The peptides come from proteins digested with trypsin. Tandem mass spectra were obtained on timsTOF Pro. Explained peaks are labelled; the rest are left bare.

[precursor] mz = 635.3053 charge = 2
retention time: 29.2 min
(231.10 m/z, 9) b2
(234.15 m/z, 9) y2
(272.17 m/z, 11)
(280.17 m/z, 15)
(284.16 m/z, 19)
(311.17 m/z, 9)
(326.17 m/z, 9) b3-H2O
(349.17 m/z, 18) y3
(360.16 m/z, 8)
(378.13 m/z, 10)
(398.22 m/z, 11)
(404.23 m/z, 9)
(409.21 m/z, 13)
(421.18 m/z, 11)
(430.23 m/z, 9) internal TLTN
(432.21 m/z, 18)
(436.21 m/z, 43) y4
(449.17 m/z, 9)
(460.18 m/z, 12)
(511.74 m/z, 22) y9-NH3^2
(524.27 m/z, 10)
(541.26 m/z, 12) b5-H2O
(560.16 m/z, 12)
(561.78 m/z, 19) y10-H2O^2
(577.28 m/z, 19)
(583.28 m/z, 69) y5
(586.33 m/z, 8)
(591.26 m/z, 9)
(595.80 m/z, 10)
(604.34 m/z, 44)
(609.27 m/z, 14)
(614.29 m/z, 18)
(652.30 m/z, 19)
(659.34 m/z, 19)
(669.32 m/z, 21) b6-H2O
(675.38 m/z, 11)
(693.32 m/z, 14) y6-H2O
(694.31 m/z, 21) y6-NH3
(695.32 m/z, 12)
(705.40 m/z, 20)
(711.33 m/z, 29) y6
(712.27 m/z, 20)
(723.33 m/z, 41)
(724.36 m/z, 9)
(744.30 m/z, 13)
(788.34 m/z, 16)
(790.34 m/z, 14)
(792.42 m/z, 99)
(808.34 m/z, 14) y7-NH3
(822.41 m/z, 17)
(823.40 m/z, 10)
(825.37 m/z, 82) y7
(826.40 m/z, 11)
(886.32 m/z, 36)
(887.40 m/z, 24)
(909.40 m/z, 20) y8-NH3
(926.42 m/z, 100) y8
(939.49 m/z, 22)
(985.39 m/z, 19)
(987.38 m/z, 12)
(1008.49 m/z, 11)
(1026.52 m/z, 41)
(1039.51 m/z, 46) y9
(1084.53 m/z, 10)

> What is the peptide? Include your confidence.
ETLTNQFSDSK - firm